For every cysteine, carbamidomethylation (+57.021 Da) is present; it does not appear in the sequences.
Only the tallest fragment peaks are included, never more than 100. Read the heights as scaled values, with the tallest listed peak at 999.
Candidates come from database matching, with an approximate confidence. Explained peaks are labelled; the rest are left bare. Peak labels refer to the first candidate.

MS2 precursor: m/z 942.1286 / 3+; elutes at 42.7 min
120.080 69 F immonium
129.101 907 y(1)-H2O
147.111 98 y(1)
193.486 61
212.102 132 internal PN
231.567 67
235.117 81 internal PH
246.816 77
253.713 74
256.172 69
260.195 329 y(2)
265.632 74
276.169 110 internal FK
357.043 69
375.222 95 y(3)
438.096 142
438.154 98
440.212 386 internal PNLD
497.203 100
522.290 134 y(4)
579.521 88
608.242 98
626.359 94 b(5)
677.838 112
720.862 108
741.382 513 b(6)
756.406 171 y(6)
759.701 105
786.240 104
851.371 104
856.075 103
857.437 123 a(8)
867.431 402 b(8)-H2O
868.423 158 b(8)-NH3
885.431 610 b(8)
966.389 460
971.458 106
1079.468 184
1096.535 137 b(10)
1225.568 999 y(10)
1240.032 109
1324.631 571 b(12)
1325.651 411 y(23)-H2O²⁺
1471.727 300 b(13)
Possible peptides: {"RILNEDGSPNLDFKPEDQPHFDIK": "high"}
PTMs: none; Mass error: -6.7 ppm; Intensity explained: 73%; Backbone bonds with an ion: 12 of 23; Protein: Neudesin (NENF, Q9UMX5); Organism: Homo sapiens

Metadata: The sample comes from Homo sapiens. Cleavage enzyme: trypsin. The experiment used HCD for fragmentation.